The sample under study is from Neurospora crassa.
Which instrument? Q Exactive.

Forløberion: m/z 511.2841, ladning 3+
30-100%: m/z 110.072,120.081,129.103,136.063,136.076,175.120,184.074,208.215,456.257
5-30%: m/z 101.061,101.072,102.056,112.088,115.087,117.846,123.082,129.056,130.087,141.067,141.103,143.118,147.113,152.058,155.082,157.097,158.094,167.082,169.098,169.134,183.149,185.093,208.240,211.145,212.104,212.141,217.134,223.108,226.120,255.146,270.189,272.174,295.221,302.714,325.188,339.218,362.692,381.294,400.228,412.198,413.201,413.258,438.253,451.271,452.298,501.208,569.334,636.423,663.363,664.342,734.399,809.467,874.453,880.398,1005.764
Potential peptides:
#1 RIS[+79.9663]LLAASALPSPR	99%
PTMs: phosphorylation on S3
Molecular formula: C64H115N20O21P
Residues whose order the peaks leave open: R1-I2, S3-L5, A7-A9, P11-S12
Labelled peaks: [(112.088, "immonium R-NH3"), (158.094, "y_1-NH3"), (175.120, "y_1"), (255.146, "y_2-NH3"), (270.189, "b_2"), (272.174, "y_2"), (339.218, "b_3-H3PO4"), (438.253, "y_4-H2O"), (452.298, "b_4-H3PO4"), (456.257, "y_4"), (569.334, "y_5"), (636.423, "b_6-H3PO4"), (663.363, "b_5"), (734.399, "b_6"), (874.453, "b_8-H2O")]